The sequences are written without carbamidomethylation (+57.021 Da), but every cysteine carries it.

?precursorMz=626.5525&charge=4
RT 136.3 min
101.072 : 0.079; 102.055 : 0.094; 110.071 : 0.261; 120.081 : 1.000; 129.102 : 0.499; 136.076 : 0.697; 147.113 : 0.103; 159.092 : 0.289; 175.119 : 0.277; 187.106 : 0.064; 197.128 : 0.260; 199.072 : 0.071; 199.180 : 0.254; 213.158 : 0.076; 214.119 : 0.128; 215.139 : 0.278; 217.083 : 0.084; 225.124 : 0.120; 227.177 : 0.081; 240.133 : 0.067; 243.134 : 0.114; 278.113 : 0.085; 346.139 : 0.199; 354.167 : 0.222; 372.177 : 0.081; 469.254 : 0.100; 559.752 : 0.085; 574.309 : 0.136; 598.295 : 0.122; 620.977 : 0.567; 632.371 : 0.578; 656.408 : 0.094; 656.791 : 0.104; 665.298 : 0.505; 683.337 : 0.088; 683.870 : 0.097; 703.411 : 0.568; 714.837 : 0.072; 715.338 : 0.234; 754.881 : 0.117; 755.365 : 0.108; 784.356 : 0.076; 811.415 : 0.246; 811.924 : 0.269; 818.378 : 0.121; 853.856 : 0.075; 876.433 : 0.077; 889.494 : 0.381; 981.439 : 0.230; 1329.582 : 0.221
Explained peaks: 175.12 (y1); 574.31 (y4); 818.38 (y6); 981.44 (y7); 559.75 (y8^2+); 1329.58 (y10); 665.30 (y10^2+); 714.84 (y11^2+); 243.13 (b2); 372.18 (b3); 656.79 (y10-NH3^2+); 225.12 (b2-H2O); 354.17 (b3-H2O); 102.06 (a1); 215.14 (a2); 110.07 (immonium H); 136.08 (immonium Y)
Plausible peptides:
- ELELVVNYDVPNHYEDYVHR (prob. 90%)
Calculated mass: 2502.1816 Da; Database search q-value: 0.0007; Residues the ladder does not order: E1-L2, L4-D9, P11-N12, E15-D16, Y17-H19

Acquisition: The digestion used trypsin. Measurements were performed with Q Exactive as the instrument.